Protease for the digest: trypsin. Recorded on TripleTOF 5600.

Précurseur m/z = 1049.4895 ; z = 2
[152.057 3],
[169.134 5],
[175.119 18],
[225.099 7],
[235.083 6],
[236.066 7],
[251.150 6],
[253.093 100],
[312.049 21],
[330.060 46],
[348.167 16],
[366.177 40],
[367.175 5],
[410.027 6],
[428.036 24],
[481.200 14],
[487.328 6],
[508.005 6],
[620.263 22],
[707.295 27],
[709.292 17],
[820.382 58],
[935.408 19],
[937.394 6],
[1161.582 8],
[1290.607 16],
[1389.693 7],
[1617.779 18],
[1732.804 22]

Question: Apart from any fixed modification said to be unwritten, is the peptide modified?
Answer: Yes; deamidation on N4 and carbamidomethylation on C18.

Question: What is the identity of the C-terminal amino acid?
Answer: R = arginine.

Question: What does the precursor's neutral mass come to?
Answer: Using (m/z − 1.00728) × 2, the mass is 2096.964 Da.

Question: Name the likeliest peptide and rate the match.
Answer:
1. DHLN[+0.9840]GNGVEIIDISPMGC[+57.0215]R, 95%

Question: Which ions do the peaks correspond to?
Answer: 253.093 (b2+); 820.382 (y7+); 366.177 (b3+); 707.295 (y6+); 620.263 (y5+); 1732.804 (y16+); 935.408 (y8+); 1617.779 (y15+); 175.119 (y1+); 709.292 (b7+); 348.167 (b3-H2O+); 1290.607 (y11+); 481.200 (b4+); 1161.582 (y10+); 225.099 (a2+); 1389.693 (y12+); 235.083 (b2-H2O+); 251.150 (internal-HL); 937.394 (b9+)

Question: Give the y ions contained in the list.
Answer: y1, y5, y6, y7, y8, y10, y11, y12, y15 and y16.

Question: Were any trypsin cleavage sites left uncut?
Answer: None were missed.